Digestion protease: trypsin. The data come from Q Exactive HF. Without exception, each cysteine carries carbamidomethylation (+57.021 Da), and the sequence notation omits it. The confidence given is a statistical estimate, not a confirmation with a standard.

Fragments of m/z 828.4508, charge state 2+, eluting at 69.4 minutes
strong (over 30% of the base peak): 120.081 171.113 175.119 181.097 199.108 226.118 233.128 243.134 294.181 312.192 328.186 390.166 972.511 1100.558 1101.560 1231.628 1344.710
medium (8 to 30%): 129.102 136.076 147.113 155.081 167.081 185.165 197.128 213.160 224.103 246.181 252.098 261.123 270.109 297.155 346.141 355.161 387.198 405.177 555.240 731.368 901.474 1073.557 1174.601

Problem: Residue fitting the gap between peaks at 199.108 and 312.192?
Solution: The step is 113.084; leucine or isoleucine (L/I) has residue mass 113.084 and matches it.

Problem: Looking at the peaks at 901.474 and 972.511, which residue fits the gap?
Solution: The gap equals 71.037 and corresponds to alanine (A), which has a residue mass of 71.037.

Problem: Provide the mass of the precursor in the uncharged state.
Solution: Neutral mass: 1654.887 Da; formula: (m/z − 1.00728) × 2.

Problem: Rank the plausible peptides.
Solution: PTLIGTTAGLGVSTPDR
Conf.: very strong, 99%
Not ruled out: none close

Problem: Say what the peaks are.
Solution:
a2 171.113
y1 175.119
b2-H2O 181.097
b2 199.108
b3-H2O 294.181
b3 312.192
y3 387.198
y7 731.368
y9 901.474
y10 972.511
y11 1073.557
y12 1174.601
y13 1231.628
y14 1344.710

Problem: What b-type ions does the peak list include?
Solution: b2 and b3.

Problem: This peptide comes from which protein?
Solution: Branched-chain-amino-acid aminotransferase, cytosolic (BAT2, P47176), residues 145 to 161.

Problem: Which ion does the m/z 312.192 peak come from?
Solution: m/z 312.192: b3, the first 3 residues (PTL), charge 1+.